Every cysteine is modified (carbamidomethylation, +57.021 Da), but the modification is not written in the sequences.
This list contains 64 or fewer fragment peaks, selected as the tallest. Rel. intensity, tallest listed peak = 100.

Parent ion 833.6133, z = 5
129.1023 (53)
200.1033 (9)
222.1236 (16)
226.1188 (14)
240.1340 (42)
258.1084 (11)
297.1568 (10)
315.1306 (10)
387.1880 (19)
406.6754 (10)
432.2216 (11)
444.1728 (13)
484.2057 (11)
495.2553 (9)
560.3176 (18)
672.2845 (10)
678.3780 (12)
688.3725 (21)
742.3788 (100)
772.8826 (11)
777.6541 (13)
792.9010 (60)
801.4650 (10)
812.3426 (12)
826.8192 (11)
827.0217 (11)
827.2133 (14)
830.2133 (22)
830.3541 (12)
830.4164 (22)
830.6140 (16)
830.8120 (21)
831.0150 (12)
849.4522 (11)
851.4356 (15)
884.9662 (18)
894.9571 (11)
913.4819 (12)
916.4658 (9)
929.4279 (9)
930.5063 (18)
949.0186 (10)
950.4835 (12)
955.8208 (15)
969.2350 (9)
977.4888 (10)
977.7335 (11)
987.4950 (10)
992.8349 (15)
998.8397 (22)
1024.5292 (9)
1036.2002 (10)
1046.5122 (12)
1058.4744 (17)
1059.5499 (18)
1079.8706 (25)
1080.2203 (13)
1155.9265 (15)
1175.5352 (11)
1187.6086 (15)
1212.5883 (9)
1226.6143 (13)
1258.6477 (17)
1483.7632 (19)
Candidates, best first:
* EKEDAQEVELQEGKVHSESDKAITPQAQEELQKQER: 99%
Formula: C173H283N51O68
Calculated monoisotopic mass: 4163.0255 Da
Precursor mass error: +1.1 ppm
Intensity explained: 65%
Cleavages seen: 19 of 35
Organism: Homo sapiens
Observed mass: 4163.030 Da
Stretches of unproven order: E1-E3, D4-E7, L10-Q11, E12-V15, H16-D20, P25-Q26, Q34-R36
Fragment annotation:
internal AQ: 200.1033
internal PQ: 226.1188
b(2)-H2O: 240.1340
internal QE: 258.1084
internal PQA: 297.1568
internal DAQ: 315.1306
b(3): 387.1880
b(7)-H2O++: 406.6754
y(3): 432.2216
internal EDAQ: 444.1728
b(4)-H2O: 484.2057
y(12)+++: 495.2553
y(4): 560.3176
y(5): 688.3725
y(12)++: 742.3788
y(13)++: 792.9010
y(6): 801.4650
b(7)-H2O: 812.3426
p-NH3^5: 830.2133
b(7): 830.3541
p-NH3^5 iso1: 830.4164
p-NH3^5 iso2: 830.6140
p-NH3^5 iso3: 830.8120
y(14)++: 849.4522
y(15)++: 884.9662
y(7)-NH3: 913.4819
b(16)-H2O++: 916.4658
b(8): 929.4279
y(7): 930.5063
y(16)++: 949.0186
y(25)+++: 955.8208
y(27)+++: 1036.2002
b(9): 1058.4744
y(8): 1059.5499
y(9): 1187.6086
y(21)++: 1226.6143
y(10): 1258.6477
y(12): 1483.7632

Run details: The biological source of the sample is Homo sapiens. Sample conditions: clinical group: histologically normal; time: fetal; material: ovary; extract: basic reversed-phase peptide fractionation; method: basic reversed-phase fractionation, LTQ Orbitrap Elite; fraction: 11. Enzyme used for proteolysis: trypsin. Dissociation method: HCD.